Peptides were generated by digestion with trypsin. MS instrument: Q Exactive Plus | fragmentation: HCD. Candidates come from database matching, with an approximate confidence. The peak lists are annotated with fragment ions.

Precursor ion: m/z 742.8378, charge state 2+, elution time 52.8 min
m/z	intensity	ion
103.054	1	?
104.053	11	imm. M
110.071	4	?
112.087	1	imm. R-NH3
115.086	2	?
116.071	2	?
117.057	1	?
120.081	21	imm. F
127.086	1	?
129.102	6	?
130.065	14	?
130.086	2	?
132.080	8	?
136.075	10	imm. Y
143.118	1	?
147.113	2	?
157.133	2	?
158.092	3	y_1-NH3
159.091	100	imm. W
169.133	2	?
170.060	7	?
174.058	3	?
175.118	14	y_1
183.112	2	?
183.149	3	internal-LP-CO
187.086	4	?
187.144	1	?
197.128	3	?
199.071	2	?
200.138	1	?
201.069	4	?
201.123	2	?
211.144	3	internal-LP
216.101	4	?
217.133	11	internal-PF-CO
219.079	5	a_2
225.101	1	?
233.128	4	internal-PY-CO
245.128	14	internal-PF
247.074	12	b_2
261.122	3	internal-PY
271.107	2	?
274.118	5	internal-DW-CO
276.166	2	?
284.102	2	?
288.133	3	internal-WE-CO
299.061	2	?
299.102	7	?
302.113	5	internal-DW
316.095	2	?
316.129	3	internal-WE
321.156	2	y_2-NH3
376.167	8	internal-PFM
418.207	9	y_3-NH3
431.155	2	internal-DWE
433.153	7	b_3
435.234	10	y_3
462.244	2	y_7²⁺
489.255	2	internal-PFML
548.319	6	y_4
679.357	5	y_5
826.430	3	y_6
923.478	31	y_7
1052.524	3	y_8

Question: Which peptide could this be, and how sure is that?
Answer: MDWEPFMLPYR
Match probability: 99%

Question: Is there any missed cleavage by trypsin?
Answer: Missed sites: 0.